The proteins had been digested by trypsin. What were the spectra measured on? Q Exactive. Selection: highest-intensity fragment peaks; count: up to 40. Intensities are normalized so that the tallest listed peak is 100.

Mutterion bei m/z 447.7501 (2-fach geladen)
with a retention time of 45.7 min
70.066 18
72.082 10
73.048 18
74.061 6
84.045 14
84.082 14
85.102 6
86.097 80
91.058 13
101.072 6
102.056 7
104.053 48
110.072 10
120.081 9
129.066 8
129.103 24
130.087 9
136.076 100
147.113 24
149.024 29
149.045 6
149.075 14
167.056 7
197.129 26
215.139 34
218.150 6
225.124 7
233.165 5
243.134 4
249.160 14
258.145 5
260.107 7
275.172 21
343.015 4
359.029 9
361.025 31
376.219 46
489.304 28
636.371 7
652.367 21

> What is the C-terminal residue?
Lysine, K.

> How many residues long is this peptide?
Number of residues: 8.

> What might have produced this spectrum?
#1 ELYLTGAK - 0.99

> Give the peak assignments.
74.061 = T immonium; 84.045 = E-H2O immonium; 84.082 = K-NH3 immonium; 86.097 = L/I immonium; 101.072 = GA-CO internal; 102.056 = a1; 129.066 = GA internal; 129.103 = y1-H2O; 130.087 = y1-NH3; 136.076 = Y immonium; 147.113 = y1; 215.139 = a2; 218.150 = y2; 225.124 = b2-H2O; 243.134 = b2; 258.145 = y3-NH3; 275.172 = y3; 376.219 = y4; 489.304 = y5; 652.367 = y6

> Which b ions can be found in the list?
b2.